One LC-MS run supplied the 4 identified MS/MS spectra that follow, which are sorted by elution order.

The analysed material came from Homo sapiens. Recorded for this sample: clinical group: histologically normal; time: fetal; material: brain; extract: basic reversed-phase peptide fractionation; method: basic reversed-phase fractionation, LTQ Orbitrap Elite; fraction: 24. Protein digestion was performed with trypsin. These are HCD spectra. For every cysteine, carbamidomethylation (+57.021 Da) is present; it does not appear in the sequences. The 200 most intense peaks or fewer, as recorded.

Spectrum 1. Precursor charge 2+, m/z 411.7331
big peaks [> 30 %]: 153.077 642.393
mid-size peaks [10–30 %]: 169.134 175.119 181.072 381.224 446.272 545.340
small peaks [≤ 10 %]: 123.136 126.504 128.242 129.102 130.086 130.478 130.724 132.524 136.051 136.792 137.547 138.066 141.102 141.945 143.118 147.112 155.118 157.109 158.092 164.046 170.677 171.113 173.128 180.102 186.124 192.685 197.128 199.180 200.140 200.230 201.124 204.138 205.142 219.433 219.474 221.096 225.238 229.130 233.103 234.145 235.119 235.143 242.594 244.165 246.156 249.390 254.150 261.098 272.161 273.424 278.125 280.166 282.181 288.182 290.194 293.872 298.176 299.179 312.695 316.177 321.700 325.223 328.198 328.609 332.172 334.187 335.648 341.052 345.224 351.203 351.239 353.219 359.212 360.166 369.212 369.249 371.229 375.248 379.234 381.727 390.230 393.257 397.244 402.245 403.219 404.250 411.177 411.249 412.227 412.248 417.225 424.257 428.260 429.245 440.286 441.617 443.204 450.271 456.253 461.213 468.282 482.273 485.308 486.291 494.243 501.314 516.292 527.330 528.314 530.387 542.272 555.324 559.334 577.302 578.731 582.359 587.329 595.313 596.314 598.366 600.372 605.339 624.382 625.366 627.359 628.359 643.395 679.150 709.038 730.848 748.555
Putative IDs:
1. [Carbamyl]-HPVTVAR [99%]
Protein's organism: Homo sapiens; Observed mass: 821.452 Da
Labelled peaks: int VA-CO at 143.118, a1+ at 153.077, y1-H2O+ at 157.109, y1-NH3+ at 158.092, int PV-CO at 169.134, int VA at 171.113, int VT-CO at 173.128, y1+ at 175.119, b1+ at 181.072, int PV at 197.128, int VT at 201.124, y2-NH3+ at 229.130, y2+ at 246.156, int TVA-H2O at 254.150, int TVA at 272.161, b2+ at 278.125, int PVT-H2O at 280.166, int PVT at 298.176, int PVT M+1 at 299.179, y6-H2O++ at 312.695, y6++ at 321.700, y3-NH3+ at 328.198, y3+ at 345.224, int VTVA at 371.229, int PVTV at 397.244, precursor-NH3++ at 403.219, y4-H2O+ at 428.260, y4-NH3+ at 429.245, y4+ at 446.272, int PVTVA at 468.282, y5-H2O+ at 527.330, y5-NH3+ at 528.314, y5+ at 545.340, y6-H2O+ at 624.382, y6-NH3+ at 625.366, y6+ at 642.393, y6+ M+1 at 643.395

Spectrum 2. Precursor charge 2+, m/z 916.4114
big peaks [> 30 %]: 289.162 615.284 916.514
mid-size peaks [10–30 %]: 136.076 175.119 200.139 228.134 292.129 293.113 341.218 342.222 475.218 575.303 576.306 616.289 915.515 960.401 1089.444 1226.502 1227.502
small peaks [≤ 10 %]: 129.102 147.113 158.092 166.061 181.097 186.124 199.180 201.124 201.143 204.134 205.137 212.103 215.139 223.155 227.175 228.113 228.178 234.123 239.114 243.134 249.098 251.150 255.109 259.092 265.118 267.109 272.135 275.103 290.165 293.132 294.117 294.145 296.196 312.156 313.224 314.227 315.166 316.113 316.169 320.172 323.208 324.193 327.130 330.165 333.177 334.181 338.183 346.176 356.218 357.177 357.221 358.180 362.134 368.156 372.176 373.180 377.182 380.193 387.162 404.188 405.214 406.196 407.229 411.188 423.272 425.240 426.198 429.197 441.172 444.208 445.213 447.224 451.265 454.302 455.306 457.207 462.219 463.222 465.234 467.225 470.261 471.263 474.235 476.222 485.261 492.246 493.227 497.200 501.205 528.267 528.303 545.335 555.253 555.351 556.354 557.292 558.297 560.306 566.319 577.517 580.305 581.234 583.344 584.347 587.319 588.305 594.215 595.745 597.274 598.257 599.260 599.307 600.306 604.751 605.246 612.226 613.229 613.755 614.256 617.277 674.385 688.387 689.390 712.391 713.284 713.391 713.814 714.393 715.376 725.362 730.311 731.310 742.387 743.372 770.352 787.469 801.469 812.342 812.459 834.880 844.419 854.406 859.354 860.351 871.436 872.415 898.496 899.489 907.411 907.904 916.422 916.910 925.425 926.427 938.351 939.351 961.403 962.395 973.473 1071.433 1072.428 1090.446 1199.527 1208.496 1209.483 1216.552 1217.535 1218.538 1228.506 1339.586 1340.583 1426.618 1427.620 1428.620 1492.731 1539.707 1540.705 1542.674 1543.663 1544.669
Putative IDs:
1. YQ[Deamidated]LSIHETEDPNDNR [90%]
2. YQLSIHETEDPNDNR at M+1 [10%]
A deamidated peptide is hard to tell from a heavier isotope of the unmodified one.
Protein's organism: Homo sapiens; Observed mass: 1830.808 Da
Labelled peaks under the best match: Imm-Y at 136.076, y1-NH3+ at 158.092, y1+ at 175.119, int LS at 201.124, int PN at 212.103, int Q[Deamidated]L-CO at 215.139, int IH-CO at 223.155, int HE-CO at 239.114, int Q[Deamidated]L at 243.134, int HE-H2O at 249.098, int IH at 251.150, a2+ at 265.118, int HE at 267.109, y2-NH3+ at 272.135, b2-H2O+ at 275.103, y2+ at 289.162, y2+ M+1 at 290.165, b2+ at 293.113, b2+ M+1 at 294.117, int Q[Deamidated]LS-H2O at 312.156, int SIH-H2O at 320.172, int DPN at 327.130, int Q[Deamidated]LS at 330.165, int SIH at 338.183, int HET at 368.156, int IHE at 380.193, y3-NH3+ at 387.162, y3+ at 404.188, b3+ at 406.196, int PNDN at 441.172, int LSIH at 451.265, a4+ at 465.234, int SIHE at 467.225, b4-H2O+ at 475.218, b4-H2O+ M+1 at 476.222, b4+ at 493.227, int HETE at 497.200, y4-NH3+ at 501.205, b5-H2O+ at 588.305, y5-H2O+ at 597.274, y5-NH3+ at 598.257, y5-NH3+ M+1 at 599.260, y10-H2O++ at 604.751, y10-NH3++ at 605.246, y10++ at 613.755, y10++ M+1 at 614.256, y5+ at 615.284, y5+ M+1 at 616.289, y6-NH3+ at 713.284, y12++ at 713.814, a6+ at 715.376, b6-H2O+ at 725.362, y6+ at 730.311, y6+ M+1 at 731.310, b6+ at 743.372, y13++ at 770.352, y14++ at 834.880, a7+ at 844.419, b7-H2O+ at 854.406, y7+ at 859.354, y7+ M+1 at 860.351, b7+ at 872.415, precursor-H2O++ at 907.411, y8+ at 960.401, y8+ M+1 at 961.403, y9-H2O+ at 1071.433, y9-H2O+ M+1 at 1072.428, y9+ at 1089.444, y9+ M+1 at 1090.446, b10-H2O+ at 1199.527, y10-H2O+ at 1208.496, y10-NH3+ at 1209.483, b10+ at 1217.535, b10+ M+1 at 1218.538, y10+ at 1226.502, y10+ M+1 at 1227.502, y10+ M+2 at 1228.506, y11+ at 1339.586, y11+ M+1 at 1340.583, y12+ at 1426.618, y12+ M+1 at 1427.620, y12+ M+2 at 1428.620, y13+ at 1539.707, b13+ at 1543.663, b13+ M+1 at 1544.669

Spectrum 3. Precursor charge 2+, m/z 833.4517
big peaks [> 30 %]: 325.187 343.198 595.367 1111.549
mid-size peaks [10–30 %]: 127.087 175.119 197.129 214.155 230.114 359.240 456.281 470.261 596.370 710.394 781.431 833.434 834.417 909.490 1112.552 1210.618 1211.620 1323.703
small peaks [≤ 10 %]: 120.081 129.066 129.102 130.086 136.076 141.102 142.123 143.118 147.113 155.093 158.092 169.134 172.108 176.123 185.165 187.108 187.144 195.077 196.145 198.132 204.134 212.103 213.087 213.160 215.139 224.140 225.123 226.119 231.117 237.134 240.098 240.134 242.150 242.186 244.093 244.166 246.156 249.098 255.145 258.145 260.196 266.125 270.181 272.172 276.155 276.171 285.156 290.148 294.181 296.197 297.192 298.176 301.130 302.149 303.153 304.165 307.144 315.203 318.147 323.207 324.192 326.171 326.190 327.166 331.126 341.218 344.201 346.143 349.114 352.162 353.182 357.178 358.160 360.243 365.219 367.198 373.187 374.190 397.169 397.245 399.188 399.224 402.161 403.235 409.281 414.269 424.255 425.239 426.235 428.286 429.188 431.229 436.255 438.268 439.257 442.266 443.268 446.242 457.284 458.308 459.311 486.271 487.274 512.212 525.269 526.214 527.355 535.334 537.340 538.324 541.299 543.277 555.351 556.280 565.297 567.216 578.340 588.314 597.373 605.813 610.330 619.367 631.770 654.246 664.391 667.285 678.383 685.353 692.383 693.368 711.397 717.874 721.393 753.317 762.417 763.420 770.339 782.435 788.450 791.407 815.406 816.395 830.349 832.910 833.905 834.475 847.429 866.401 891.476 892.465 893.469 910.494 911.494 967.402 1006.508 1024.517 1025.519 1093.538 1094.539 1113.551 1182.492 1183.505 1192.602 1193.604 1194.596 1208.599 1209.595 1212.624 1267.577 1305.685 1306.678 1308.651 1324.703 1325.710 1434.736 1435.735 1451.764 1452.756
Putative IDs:
1. ITQLVSDQAN[Deamidated]HVLAR [99%]
Protein's organism: Homo sapiens; Observed mass: 1664.889 Da
Labelled peaks: y1-NH3+ at 158.092, y1+ at 175.119, y1+ M+1 at 176.123, int LV-CO at 185.165, int VS at 187.108, a2+ at 187.144, b2-H2O+ at 197.129, b2-H2O+ M+1 at 198.132, int TQ-H2O at 212.103, int LV at 213.160, int QL-CO at 214.155, b2+ at 215.139, int TQ at 230.114, int TQ M+1 at 231.117, int HV at 237.134, int QL at 242.150, int DQ at 244.093, y2+ at 246.156, a3+ at 315.203, b3-H2O+ at 325.187, b3-NH3+ at 326.171, b3-H2O+ M+1 at 326.190, int SDQ at 331.126, int QLV at 341.218, b3+ at 343.198, b3+ M+1 at 344.201, int N[Deamidated]HV at 352.162, y3+ at 359.240, y3+ M+1 at 360.243, int SDQA at 402.161, a4+ at 428.286, b4-H2O+ at 438.268, b4-NH3+ at 439.257, int TQLV at 442.266, int TQLV M+1 at 443.268, b4+ at 456.281, b4+ M+1 at 457.284, y4+ at 458.308, y4+ M+1 at 459.311, a5+ at 527.355, b5-H2O+ at 537.340, b5-NH3+ at 538.324, b5+ at 555.351, y10++ at 556.280, y5-NH3+ at 578.340, y5+ at 595.367, y5+ M+1 at 596.370, y5+ M+2 at 597.373, y11++ at 605.813, y6-NH3+ at 693.368, y6+ at 710.394, y6+ M+1 at 711.397, y13-NH3++ at 717.874, y7+ at 781.431, y7+ M+1 at 782.435, y8-NH3+ at 892.465, y8-NH3+ M+1 at 893.469, y8+ at 909.490, y8+ M+1 at 910.494, y8+ M+2 at 911.494, y9-H2O+ at 1006.508, y9+ at 1024.517, y9+ M+1 at 1025.519, y10-H2O+ at 1093.538, y10-H2O+ M+1 at 1094.539, y10+ at 1111.549, y10+ M+1 at 1112.552, y10+ M+2 at 1113.551, y11-H2O+ at 1192.602, y11-H2O+ M+1 at 1193.604, b11+ at 1208.599, b11+ M+1 at 1209.595, y11+ at 1210.618, y11+ M+1 at 1211.620, y11+ M+2 at 1212.624, y12-H2O+ at 1305.685, y12-H2O+ M+1 at 1306.678, y12+ at 1323.703, y12+ M+1 at 1324.703, y12+ M+2 at 1325.710, y13-NH3+ at 1434.736, y13-NH3+ M+1 at 1435.735, y13+ at 1451.764, y13+ M+1 at 1452.756

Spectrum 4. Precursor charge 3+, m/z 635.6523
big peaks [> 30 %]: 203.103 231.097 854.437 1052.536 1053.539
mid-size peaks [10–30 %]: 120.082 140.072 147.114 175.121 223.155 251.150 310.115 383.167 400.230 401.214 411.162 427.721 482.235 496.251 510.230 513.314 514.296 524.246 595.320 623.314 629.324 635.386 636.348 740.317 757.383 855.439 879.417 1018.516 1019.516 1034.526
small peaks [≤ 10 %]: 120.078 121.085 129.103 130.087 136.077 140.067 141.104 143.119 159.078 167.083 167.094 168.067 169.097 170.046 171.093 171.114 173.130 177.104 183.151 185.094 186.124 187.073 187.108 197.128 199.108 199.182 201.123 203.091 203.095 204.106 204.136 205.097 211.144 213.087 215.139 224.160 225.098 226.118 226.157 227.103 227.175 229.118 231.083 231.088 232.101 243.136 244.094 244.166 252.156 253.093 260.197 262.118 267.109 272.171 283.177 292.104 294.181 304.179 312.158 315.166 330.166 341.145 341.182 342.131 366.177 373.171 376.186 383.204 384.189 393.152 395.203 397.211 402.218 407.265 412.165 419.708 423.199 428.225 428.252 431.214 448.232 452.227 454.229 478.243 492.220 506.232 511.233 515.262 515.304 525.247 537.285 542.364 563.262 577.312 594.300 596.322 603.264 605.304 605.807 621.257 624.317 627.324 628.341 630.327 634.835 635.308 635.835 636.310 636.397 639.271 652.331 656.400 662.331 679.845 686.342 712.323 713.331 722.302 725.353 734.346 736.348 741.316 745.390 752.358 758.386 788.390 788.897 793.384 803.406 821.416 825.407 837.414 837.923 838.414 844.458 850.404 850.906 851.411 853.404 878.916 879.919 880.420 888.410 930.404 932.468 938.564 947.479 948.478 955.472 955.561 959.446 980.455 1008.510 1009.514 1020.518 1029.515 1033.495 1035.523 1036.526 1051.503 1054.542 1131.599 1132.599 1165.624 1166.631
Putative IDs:
1. TEVTGDHIPTPQDLPQ[Deamidated]R [90%]
2. TEVTGDHIPTPQ[Deamidated]DLPQR [5%]
Same sequence; the site is what is uncertain.
Protein's organism: Homo sapiens; Observed mass: 1903.935 Da
Labelled peaks under the best match: int TG at 159.078, int PT-CO at 171.114, int VT-CO at 173.130, y1+ at 175.121, int IP-CO at 183.151, int PT at 199.108, int VT at 201.123, a2+ at 203.103, a2+ M+1 at 204.106, int IP at 211.144, b2-H2O+ at 213.087, int HI-CO at 223.155, int HI-CO M+1 at 224.160, int DH-CO at 225.098, int PQ at 226.118, int PQ[Deamidated] at 227.103, int EV at 229.118, b2+ at 231.097, b2+ M+1 at 232.101, int QD at 244.094, int HI at 251.150, int HI M+1 at 252.156, int DH at 253.093, int GDH at 310.115, b3-H2O+ at 312.158, y5++ at 315.166, b3+ at 330.166, int PQD at 341.145, int DHI at 366.177, int VTGD at 373.171, y3-H2O+ at 383.204, y3-NH3+ at 384.189, y3+ at 401.214, y3+ M+1 at 402.218, int TGDH at 411.162, int TGDH M+1 at 412.165, int GDHI at 423.199, y7++ at 427.721, y7++ M+1 at 428.225, b4+ at 431.214, int PQDL at 454.229, y8++ at 478.243, y4+ at 514.296, y4+ M+1 at 515.304, b6+ at 603.264, y5+ at 629.324, y5+ M+1 at 630.327, int PTPQDL at 652.331, a7+ at 712.323, a7+ M+1 at 713.331, b7+ at 740.317, b7+ M+1 at 741.316, y6+ at 757.383, y6+ M+1 at 758.386, y14++ at 788.390, y14++ M+1 at 788.897, a8+ at 825.407, y7-NH3+ at 837.414, y15++ at 837.923, b8+ at 853.404, y7+ at 854.437, y7+ M+1 at 855.439, b10-H2O+ at 1033.495, y9-H2O+ at 1034.526, y9-H2O+ M+1 at 1035.523, y9-H2O+ M+2 at 1036.526, b10+ at 1051.503, y9+ at 1052.536, y9+ M+1 at 1053.539, y9+ M+2 at 1054.542, y10+ at 1165.624, y10+ M+1 at 1166.631